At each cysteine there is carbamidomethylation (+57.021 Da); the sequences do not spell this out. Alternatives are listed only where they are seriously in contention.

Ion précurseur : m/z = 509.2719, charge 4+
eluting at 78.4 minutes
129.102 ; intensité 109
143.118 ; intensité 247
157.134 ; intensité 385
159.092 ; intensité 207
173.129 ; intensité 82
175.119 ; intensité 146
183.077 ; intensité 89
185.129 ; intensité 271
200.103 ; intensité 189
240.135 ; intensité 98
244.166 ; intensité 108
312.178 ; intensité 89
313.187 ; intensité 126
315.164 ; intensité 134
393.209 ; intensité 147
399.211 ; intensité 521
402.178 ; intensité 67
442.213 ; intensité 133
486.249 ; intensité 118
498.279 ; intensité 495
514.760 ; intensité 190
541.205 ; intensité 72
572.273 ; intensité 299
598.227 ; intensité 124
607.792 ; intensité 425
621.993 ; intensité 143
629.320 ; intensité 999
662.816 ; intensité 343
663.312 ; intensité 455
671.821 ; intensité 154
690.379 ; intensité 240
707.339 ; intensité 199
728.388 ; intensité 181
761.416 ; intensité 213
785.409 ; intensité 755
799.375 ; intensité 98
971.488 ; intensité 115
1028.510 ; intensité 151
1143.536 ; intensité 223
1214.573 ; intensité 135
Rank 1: no peptide assigned
Precursor neutral mass: 2033.058 Da

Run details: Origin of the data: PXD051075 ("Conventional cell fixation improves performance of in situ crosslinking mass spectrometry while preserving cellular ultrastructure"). The study covers Escherichia coli and Homo sapiens. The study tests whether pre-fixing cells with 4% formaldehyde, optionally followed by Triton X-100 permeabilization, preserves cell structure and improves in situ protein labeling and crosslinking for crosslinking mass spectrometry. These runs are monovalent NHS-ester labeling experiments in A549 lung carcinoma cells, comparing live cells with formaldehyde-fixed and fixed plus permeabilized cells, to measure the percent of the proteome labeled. Conditions of this sample: strain: A549; material: cells; treatment: 4% formaldehyde fixation; dose: 1 mM labeling reagent; time: 30 min labeling; medium: Ham's F-12K with 10% FBS. Digest: trypsin. Recorded with HCD fragmentation (instrument: Orbitrap Eclipse).